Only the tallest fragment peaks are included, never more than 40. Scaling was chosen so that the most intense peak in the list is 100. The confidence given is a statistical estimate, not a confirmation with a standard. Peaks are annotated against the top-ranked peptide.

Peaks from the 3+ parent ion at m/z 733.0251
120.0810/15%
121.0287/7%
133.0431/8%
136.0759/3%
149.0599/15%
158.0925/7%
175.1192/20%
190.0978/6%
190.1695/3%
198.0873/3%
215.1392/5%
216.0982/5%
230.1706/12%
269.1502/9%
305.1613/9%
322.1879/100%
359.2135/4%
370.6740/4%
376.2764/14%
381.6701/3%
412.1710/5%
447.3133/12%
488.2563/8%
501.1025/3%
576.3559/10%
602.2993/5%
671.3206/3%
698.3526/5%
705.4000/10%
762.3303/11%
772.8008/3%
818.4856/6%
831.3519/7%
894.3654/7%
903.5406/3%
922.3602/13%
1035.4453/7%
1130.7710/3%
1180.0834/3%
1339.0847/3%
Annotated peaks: 376.2764 [y1]; 447.3133 [y2]; 576.3559 [y3]; 705.4000 [y4]; 818.4856 [y5]; 359.2135 [b1]; 488.2563 [b2]; 602.2993 [b3]; 762.3303 [b4]; 922.3602 [b5]; 1035.4453 [b6]; 894.3654 [a5]; 133.0431 [immonium C(cam)]; 230.1706 [tag ion]
Shortlist: {"[+229.1629]-EENC[+57.0215]C[+57.0215]LNTELEEAK[+229.1629]": "confident"}
PTMs: a TMT 6/10/11-plex tag on the N-terminus, carbamidomethylation on C4, carbamidomethylation on C5 and a TMT 6/10/11-plex tag on K14
Calculated monoisotopic mass: 2196.0444 Da
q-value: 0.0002
Organism: Mus musculus
Precursor neutral mass: 2196.053 Da

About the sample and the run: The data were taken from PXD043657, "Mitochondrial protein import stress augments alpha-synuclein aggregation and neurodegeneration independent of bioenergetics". The sample comes from Mus musculus. Sample conditions: material: spinal cord, Triton X-100 insoluble fraction; extract: 0.5% Triton X-100 insoluble fraction. Proteins were subjected to digestion with trypsin. Note that the instrument was Orbitrap Fusion Lumos.